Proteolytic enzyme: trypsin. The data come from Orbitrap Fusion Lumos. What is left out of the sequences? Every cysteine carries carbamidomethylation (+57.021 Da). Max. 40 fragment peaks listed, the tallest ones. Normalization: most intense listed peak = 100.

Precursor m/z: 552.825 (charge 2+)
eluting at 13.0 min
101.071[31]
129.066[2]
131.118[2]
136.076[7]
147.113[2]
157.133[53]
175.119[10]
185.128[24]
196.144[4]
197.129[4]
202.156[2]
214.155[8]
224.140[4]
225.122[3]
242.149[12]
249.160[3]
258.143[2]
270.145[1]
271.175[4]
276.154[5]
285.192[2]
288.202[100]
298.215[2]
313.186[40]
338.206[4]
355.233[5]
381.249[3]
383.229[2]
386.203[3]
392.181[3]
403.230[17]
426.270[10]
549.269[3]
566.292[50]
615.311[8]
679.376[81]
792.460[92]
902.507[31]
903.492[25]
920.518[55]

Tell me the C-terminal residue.
R, arginine.

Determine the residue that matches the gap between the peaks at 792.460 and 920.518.
For a gap of 128.058, the match is glutamine (Q), with residue mass 128.059.

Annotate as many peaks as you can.
  175.12 y1 +R
  288.20 y2 +L
  403.23 y3 +D
  566.29 y4 +Y
  679.38 y5 +L
  792.46 y6 +L
  920.52 y7 +Q
  185.13 b2 +AL
  313.19 b3 +Q
  426.27 b4 +L
  271.18 y2-NH3
  386.20 y3-NH3
  549.27 y4-NH3
  902.51 y7-H2O
  903.49 y7-NH3
  157.13 a2
  285.19 a3
  214.16 int LQ-CO
  242.15 int LQ
  355.23 int LQL
  392.18 int LYD
  101.07 immonium Q
  136.08 immonium Y

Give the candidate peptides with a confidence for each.
ALQLLYDLR, probability 99%